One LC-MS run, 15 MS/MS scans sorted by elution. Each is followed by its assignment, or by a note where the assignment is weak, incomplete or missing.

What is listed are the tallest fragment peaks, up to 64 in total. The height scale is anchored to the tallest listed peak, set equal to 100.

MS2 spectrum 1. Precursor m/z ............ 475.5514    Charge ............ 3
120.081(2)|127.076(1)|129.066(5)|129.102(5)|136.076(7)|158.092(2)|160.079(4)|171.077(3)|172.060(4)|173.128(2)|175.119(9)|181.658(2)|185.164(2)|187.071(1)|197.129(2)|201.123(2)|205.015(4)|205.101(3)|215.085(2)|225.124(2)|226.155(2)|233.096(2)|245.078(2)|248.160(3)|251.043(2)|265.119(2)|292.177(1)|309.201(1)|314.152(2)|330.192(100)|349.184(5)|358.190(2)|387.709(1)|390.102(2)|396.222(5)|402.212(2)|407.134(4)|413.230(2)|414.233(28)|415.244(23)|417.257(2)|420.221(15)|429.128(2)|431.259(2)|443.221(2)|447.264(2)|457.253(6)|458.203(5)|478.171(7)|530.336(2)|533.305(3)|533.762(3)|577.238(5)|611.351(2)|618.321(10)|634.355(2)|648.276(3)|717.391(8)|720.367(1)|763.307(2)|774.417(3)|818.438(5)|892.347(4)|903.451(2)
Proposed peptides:
  DGHD(-h2o)AVADEIASSR (prob. 0.45)
  D(-h2o)GHDAVADEIASSR (prob. 0.40)
Too few site-determining ions to place the modification firmly.
Species: Mycobacterium tuberculosis
Annotated peaks (first sequence):
158.092	y1-NH3
175.119	y1
349.184	y3
402.212	y4-H2O
407.134	b4
420.221	y4
478.171	b5
533.305	y5
577.238	b6
648.276	b7
763.307	b8
892.347	b9

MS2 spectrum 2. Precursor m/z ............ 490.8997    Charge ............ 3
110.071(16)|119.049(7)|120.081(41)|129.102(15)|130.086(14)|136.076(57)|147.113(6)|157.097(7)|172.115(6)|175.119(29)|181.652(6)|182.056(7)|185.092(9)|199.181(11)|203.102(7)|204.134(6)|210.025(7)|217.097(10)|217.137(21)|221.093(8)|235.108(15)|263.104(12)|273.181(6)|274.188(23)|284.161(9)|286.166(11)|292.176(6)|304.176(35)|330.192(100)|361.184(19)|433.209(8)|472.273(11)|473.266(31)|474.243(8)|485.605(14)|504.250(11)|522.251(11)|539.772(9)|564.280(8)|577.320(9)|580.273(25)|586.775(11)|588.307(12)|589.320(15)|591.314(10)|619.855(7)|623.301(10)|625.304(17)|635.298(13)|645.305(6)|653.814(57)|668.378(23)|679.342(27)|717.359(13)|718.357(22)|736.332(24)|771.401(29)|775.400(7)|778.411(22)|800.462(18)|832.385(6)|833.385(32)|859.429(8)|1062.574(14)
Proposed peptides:
  YGGNAMTDDTLRR selected as M+1 (prob. 0.99)
Formula: C59H96N20O22S | Monoisotopic mass: 1468.6729 Da | Share of listed intensity explained: 20% | Species: Mycobacterium tuberculosis | Order not shown by the fragments: G3-N4, M6-T7, T10-R12
Annotated peaks:
136.076	Imm-Y
175.119	y1
221.093	b2
273.181	y4(2+)
504.250	y8(2+)
539.772	y9(2+)
625.304	y11(2+)
645.305	y12-NH3(2+)
653.814	y12(2+)
775.400	y6
859.429	y7-NH3

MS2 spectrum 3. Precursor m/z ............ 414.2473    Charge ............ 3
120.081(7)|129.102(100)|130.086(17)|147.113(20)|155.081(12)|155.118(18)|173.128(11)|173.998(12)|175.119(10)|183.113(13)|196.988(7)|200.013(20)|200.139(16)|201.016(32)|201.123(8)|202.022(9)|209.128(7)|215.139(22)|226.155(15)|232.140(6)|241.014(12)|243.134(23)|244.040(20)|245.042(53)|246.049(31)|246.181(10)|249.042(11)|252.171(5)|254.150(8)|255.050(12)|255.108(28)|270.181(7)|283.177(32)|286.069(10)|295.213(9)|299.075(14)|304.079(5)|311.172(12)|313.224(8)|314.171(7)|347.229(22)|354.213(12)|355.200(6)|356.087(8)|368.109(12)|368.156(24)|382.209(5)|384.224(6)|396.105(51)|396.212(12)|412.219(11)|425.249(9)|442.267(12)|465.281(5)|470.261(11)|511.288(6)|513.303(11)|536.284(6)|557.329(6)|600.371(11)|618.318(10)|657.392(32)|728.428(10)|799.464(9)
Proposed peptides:
  AKLEAAGAT(-h2o)VTVK (prob. 0.80)
Annotated peaks:
129.102	y1-H2O
130.086	y1-NH3
147.113	y1
183.113	b2-NH3
200.139	b2
215.139	y4-NH3(2+)
246.181	y2
254.150	internal AT(-h2o)V
295.213	b3-H2O
311.172	internal GAT(-h2o)V
313.224	b3
314.171	internal LEA
347.229	y3
355.200	internal AT(-h2o)VT
442.267	b4
513.303	b5
600.371	y6
657.392	y7
728.428	y8
799.464	y9

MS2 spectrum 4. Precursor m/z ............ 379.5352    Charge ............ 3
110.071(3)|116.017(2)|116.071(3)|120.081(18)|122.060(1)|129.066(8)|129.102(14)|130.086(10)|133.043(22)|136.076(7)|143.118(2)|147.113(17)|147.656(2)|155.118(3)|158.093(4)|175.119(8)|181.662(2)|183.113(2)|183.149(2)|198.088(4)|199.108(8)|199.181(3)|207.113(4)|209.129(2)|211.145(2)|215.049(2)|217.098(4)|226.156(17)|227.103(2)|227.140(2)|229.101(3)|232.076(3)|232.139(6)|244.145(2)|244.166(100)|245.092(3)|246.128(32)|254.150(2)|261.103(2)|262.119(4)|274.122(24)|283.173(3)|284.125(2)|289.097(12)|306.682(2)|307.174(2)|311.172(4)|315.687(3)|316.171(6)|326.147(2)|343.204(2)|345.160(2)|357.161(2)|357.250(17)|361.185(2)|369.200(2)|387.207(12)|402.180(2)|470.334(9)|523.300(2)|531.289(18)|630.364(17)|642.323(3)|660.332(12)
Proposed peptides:
  RYADVGGELR selected as M+1 (prob. 0.25)
Annotated peaks:
136.076	Imm-Y
158.093	y1-NH3
175.119	y1
209.129	y3(2+)
306.682	y6-H2O(2+)
307.174	y6-NH3(2+)
315.687	y6(2+)
531.289	y5
630.364	y6

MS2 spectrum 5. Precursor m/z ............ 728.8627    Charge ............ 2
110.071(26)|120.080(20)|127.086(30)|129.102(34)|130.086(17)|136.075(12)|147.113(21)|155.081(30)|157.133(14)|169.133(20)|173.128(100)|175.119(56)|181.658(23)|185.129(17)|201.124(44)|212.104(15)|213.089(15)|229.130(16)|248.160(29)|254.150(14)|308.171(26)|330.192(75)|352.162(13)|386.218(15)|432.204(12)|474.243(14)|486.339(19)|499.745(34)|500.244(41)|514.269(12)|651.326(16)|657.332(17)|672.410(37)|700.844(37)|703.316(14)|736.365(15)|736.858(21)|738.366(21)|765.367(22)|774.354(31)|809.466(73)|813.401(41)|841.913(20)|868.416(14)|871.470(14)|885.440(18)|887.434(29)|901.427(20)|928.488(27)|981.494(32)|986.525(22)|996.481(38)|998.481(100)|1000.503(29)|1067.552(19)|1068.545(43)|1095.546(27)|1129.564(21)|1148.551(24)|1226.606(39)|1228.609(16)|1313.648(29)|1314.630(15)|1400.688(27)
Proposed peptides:
  GFGPVPYSHQPNR selected as M+1 (prob. 0.99)
Formula: C66H94N20O18 | Monoisotopic mass: 1454.7055 Da | Share of listed intensity explained: 21% | Species: Mycobacterium tuberculosis | Order not shown by the fragments: G1-V5, P11-N12
Annotated peaks:
110.071	Imm-H
120.080	Imm-F
136.075	Imm-Y
175.119	y1
386.218	y3
499.745	y8(2+)
500.244	y8(2+) M+1
514.269	y4
651.326	y5
738.366	y6
901.427	y7
998.481	y8

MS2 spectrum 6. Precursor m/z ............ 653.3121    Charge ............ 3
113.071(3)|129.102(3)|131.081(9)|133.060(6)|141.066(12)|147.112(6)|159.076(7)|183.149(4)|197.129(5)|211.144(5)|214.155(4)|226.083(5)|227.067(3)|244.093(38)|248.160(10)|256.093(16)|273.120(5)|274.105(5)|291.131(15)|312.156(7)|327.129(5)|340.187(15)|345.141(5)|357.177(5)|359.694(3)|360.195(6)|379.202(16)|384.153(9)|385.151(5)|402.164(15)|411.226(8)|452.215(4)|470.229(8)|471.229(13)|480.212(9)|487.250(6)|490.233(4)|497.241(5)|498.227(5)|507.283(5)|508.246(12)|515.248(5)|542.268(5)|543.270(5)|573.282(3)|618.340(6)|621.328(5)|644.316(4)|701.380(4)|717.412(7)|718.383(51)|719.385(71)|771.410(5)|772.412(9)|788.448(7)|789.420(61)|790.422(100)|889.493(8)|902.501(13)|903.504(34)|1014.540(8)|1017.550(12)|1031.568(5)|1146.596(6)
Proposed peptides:
  TGDQIDRMTWSQLYSR selected as M+1 (prob. 0.30)
Annotated peaks:
131.081	a2
141.066	b2-H2O
159.076	b2
256.093	b3-H2O
274.105	b3
384.153	b4-H2O
402.164	b4
487.250	a5
497.241	b5-H2O
498.227	b5-NH3
515.248	b5

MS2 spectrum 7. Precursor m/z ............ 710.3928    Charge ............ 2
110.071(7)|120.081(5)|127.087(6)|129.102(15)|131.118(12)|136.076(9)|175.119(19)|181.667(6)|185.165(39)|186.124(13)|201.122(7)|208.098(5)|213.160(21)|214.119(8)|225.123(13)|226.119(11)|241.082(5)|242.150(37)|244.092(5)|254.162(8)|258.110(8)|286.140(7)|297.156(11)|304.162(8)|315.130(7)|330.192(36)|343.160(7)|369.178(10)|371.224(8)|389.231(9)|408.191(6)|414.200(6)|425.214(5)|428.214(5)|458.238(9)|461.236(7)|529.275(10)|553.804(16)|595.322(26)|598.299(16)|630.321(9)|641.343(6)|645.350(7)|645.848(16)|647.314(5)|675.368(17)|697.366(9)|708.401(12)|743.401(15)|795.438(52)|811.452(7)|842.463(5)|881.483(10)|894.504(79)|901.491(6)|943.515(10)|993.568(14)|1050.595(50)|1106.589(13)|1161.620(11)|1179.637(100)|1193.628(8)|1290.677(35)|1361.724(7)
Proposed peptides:
  KPSRVPVWFM(ox)R selected as M+1 (prob. 0.45)
Annotated peaks:
120.081	Imm-F
175.119	y1
369.178	y5-NH3(2+)
553.804	y8(2+)
645.848	y10(2+)
1106.589	y8
1193.628	y9
1290.677	y10

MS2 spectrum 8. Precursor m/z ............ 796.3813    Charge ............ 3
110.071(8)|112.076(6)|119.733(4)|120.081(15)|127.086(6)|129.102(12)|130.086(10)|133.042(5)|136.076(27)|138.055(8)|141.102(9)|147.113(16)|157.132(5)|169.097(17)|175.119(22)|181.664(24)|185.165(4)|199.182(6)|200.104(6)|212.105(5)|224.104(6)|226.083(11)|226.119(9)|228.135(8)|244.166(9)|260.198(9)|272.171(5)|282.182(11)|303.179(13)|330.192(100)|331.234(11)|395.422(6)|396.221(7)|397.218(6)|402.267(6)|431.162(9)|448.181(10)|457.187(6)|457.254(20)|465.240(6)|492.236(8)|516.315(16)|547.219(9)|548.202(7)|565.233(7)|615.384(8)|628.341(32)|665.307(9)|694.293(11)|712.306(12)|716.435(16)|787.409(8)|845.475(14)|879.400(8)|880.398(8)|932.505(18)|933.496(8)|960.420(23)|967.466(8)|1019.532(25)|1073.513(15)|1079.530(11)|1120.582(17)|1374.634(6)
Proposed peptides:
  QN(deam)SYAFPAINC(cam)TSSETVNAAIK (prob. 0.55)
  Q(deam)NSYAFPAINC(cam)TSSETVNAAIK (prob. 0.40)
Too few site-determining ions to place the modification firmly.
Species: Mycobacterium tuberculosis
Annotated peaks (first sequence):
120.081	Imm-F
129.102	y1-H2O
130.086	y1-NH3
133.042	Imm-C(cam)
136.076	Imm-Y
147.113	y1
226.083	b2-H2O
260.198	y2
282.182	internal PAI
331.234	y3
402.267	y4
516.315	y5
547.219	b5-H2O
548.202	b5-NH3
565.233	b5
615.384	y6
694.293	b6-H2O
712.306	b6
716.435	y7
845.475	y8
880.398	b8
932.505	y9
1019.532	y10
1120.582	y11

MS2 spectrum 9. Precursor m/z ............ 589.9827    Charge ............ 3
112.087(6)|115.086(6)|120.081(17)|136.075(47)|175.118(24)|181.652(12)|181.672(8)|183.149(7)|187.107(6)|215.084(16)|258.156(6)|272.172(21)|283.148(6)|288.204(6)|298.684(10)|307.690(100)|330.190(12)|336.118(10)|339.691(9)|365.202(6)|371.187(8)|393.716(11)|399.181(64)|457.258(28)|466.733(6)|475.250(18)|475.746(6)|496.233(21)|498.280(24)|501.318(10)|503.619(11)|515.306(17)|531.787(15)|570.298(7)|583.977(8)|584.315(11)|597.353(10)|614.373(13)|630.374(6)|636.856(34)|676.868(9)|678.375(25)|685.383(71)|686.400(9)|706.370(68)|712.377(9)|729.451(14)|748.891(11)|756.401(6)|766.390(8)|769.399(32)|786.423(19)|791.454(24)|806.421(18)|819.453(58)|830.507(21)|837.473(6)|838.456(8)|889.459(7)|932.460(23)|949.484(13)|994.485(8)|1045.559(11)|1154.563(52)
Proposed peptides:
  C(pyrocam)VRPPILYGDVSRPR (prob. 0.70)
Annotated peaks:
112.087	Imm-R-NH3
136.075	Imm-Y
175.118	y1
187.107	internal VS
215.084	a2
258.156	y4(2+)
272.172	y2
298.684	y5-H2O(2+)
307.690	y5(2+)
336.118	internal YGD
365.202	y6(2+)
371.187	a3
393.716	y7(2+)
399.181	b3
457.258	y12(3+)
466.733	y8-NH3(2+)
475.250	y8(2+)
496.233	b4
498.280	y4-NH3
515.306	y4
531.787	y9(2+)
583.977	parent-H2O(3+)
584.315	parent-H2O(3+) M+1
597.353	y5-NH3
614.373	y5
636.856	y11(2+)
676.868	y12-NH3(2+)
678.375	a6
685.383	y12(2+)
706.370	b6
712.377	y6-NH3
748.891	b13(2+)
769.399	y7-NH3
786.423	y7
791.454	a7
819.453	b7
932.460	y8-NH3
949.484	y8
1154.563	b10

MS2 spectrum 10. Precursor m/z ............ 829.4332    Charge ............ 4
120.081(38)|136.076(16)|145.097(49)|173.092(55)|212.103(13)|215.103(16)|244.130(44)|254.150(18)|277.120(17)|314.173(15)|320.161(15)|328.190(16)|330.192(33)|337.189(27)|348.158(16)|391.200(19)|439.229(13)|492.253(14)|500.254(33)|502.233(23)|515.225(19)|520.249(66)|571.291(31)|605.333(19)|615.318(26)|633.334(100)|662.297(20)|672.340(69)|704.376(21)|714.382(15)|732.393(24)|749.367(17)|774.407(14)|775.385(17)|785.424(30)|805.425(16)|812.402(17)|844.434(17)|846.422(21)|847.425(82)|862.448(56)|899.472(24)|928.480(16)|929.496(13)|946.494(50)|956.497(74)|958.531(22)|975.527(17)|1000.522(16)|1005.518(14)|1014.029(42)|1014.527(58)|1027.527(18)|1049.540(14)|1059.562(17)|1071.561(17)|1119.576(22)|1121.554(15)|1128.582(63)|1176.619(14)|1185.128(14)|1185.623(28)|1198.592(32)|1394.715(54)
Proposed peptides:
  TAAFEIVDVLGTAPDVHALPVGNAGNITAYW(kyn)K (prob. 0.90)
Formula: C151H232N38O46 | Monoisotopic mass: 3313.6983 Da | Error: +1.6 ppm | Share of listed intensity explained: 79% | Species: Mycobacterium tuberculosis | Order not shown by the fragments: T1-A2, G11-T12, P14-L19, P20-V21, G22-N23, W31-K32
Annotated peaks:
120.081	Imm-F
136.076	Imm-Y
145.097	a2
173.092	b2
215.103	internal VD
244.130	b3
254.150	internal PVG
277.120	internal FE
314.173	internal VDV
320.161	y2-NH3
328.190	internal IVD
337.189	y2
348.158	internal AFE
391.200	b4
500.254	y3
502.233	b5-H2O
520.249	b5
571.291	y4
605.333	a6
615.318	b6-H2O
633.334	b6
672.340	y5
714.382	b7-H2O
732.393	b7
785.424	y6
847.425	b8
899.472	y7
928.480	b9-H2O
946.494	b9
956.497	y8
975.527	y28(3+)
1000.522	b20-H2O(2+)
1005.518	y19-NH3(2+)
1014.029	y19(2+)
1014.527	y19(2+) M+1
1027.527	y9
1049.540	y20(2+)
1119.576	y22-H2O(2+)
1128.582	y22(2+)
1176.619	y23-NH3(2+)
1185.128	y23(2+)
1185.623	y23(2+) M+1
1198.592	y11
1394.715	y13

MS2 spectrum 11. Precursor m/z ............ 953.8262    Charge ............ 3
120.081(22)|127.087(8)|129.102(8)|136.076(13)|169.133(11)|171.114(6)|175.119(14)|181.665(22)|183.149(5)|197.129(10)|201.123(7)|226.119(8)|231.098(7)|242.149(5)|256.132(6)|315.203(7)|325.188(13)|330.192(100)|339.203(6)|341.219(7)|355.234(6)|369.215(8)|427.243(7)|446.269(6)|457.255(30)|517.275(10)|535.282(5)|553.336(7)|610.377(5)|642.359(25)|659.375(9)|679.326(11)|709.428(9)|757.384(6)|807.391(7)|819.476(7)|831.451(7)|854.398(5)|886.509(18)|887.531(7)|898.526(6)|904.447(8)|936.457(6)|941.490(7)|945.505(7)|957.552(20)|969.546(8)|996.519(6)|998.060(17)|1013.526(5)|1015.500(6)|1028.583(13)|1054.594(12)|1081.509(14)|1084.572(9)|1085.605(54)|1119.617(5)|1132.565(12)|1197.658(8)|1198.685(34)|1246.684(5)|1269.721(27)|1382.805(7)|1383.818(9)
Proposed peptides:
  EEFDTELGPVVANFLLADEINRAPAK selected as M+1 (prob. 0.90)
Formula: C128H200N32O42 | Monoisotopic mass: 2857.4498 Da | Share of listed intensity explained: 17% | Species: Mycobacterium tuberculosis | Order not shown by the fragments: E1-E6, P9-L15, E19-A23, P24-K26
Annotated peaks:
120.081	Imm-F
129.102	y1-H2O
201.123	y2-NH3
231.098	a2
315.203	y3
369.215	y4-NH3
898.526	y8
969.546	y18(2+)
996.519	y9-NH3
998.060	y19(2+)
1013.526	y9
1054.594	y20(2+)
1084.572	y10
1197.658	y11

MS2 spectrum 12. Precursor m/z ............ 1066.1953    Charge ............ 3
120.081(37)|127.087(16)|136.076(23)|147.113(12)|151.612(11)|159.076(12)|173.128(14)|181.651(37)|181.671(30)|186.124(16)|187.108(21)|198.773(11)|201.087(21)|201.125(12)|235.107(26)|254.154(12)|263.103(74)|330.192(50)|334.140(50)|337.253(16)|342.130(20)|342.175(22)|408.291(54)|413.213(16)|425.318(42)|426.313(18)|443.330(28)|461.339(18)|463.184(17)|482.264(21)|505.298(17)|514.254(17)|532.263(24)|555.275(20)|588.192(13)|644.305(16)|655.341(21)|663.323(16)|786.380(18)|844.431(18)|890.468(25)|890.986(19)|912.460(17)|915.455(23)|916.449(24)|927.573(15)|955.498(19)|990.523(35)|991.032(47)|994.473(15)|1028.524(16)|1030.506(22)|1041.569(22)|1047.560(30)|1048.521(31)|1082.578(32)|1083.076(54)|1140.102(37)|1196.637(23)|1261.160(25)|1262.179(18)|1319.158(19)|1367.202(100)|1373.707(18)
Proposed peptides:
  FDAEPDELDALAEALRPWDDVGIGTVGPAR selected as M+1 (prob. 0.90)
Formula: C141H215N37O48 | Monoisotopic mass: 3194.5520 Da | Share of listed intensity explained: 39% | Species: Mycobacterium tuberculosis | Order not shown by the fragments: F1-D2, P5-D6, A10-L11, A12-E13, A14-D19, D20-R30
Annotated peaks:
120.081	Imm-F
235.107	a2
263.103	b2
334.140	b3
342.130	internal EPD
463.184	b4
663.323	y13-NH3(2+)
890.468	y17(2+)
990.523	y19(2+)
991.032	y19(2+) M+1
1041.569	y11
1082.578	y21(2+)
1083.076	y21(2+) M+1
1140.102	y22(2+)
1196.637	y23(2+)
1261.160	y24(2+)
1367.202	y26(2+)

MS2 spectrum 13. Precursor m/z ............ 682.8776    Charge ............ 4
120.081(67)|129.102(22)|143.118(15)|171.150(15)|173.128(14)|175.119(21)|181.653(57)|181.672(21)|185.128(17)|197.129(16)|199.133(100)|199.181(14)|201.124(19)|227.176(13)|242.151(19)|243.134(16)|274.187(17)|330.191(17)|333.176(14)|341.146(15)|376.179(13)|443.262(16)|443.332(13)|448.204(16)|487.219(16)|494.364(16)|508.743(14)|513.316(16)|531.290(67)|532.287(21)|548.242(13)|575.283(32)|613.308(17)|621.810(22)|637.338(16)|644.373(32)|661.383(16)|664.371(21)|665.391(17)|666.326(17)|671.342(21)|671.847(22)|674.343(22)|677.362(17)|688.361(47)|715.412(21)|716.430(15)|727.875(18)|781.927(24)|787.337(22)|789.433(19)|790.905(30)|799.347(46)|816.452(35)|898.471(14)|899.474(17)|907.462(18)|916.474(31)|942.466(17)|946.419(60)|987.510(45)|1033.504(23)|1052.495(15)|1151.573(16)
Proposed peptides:
  ISGSLHM(ox)TVQTAVLIETLTALGAEVR selected as M+2 (prob. 0.90)
Formula: C118H204N32O39S | Monoisotopic mass: 2725.4684 Da | Share of listed intensity explained: 25% | Species: Mycobacterium tuberculosis | Order not shown by the fragments: I1-S2, G3-V9, Q10-A12, I15-T17, G22-E24
Annotated peaks:
173.128	a2
175.119	y1
201.124	b2
242.151	internal ALG
274.187	y2
531.290	y5
613.308	b12-NH3(2+)
621.810	b12(2+)
644.373	y6
671.342	b13(2+)
671.847	b13(2+) M+1
715.412	y7
727.875	b14(2+)
816.452	y8
899.474	b17(2+)
942.466	b9

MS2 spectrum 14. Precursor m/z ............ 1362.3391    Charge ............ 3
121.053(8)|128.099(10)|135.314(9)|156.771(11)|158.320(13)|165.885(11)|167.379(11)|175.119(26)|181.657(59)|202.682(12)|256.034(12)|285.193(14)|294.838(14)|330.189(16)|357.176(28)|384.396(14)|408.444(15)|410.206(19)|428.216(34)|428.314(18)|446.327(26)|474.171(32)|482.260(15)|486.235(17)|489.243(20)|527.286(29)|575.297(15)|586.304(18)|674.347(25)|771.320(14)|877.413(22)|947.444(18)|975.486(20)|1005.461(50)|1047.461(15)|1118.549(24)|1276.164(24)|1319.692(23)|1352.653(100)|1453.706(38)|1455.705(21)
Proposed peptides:
  AAGLDVFATEPC(cam)TDSPLFELAQVVVTPHLGASTAEAQDR selected as M+1 (prob. 0.90)
Formula: C178H279N47O61S | Monoisotopic mass: 4082.9895 Da | Share of listed intensity explained: 47% | Species: Mycobacterium tuberculosis | Order not shown by the fragments: A1-D5, A8-E10, P11-V25, P27-H28, G30-A31, S32-E35, A36-D38
Annotated peaks:
175.119	y1
357.176	internal AGLD
410.206	b5-H2O
428.216	b5
489.243	y4
527.286	b6
674.347	b7
877.413	y8
975.486	b10
1005.461	y10
1118.549	y11
1352.653	y13
1453.706	y14

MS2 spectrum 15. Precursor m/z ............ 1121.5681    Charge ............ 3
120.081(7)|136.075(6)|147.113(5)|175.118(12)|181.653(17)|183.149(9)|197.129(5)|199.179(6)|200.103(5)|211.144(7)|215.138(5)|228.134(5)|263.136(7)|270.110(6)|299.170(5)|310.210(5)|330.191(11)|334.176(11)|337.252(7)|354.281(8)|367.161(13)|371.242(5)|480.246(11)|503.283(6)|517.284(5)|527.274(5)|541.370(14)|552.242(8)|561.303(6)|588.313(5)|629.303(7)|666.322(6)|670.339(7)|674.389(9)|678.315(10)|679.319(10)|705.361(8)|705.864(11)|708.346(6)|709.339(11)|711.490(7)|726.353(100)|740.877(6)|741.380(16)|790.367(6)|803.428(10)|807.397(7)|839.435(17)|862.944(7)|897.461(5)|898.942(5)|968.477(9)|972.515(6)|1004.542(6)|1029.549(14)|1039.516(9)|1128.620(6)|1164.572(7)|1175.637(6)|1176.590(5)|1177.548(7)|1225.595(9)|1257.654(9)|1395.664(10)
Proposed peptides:
  YVAVGAIEPQFYAAMLAGLGLDAAELPPQNDR selected as M+2 (prob. 0.55)
  YVAVGAIEPQ(deam)FYAAMLAGLGLDAAELPPQNDR selected as M+1 (prob. 0.35)
Either deamidation, or the instrument picked a heavier isotope.
Species: Mycobacterium tuberculosis
Annotated peaks (first sequence):
120.081	Imm-F
136.075	Imm-Y
175.118	y1
183.149	internal LP-CO
211.144	internal LP
228.134	internal AVG
263.136	b2
299.170	internal AVGA
334.176	b3
552.242	internal PPQND
561.303	b6
629.303	y5
674.389	b7
708.346	y6-H2O
726.353	y6
803.428	b8
839.435	y7
968.477	y8
1039.516	y9

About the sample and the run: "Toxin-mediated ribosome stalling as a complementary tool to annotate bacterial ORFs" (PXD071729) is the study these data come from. Taxonomy: Mycobacterium tuberculosis H37Rv. The peptides come from proteins digested with trypsin. Instrument: Orbitrap Eclipse.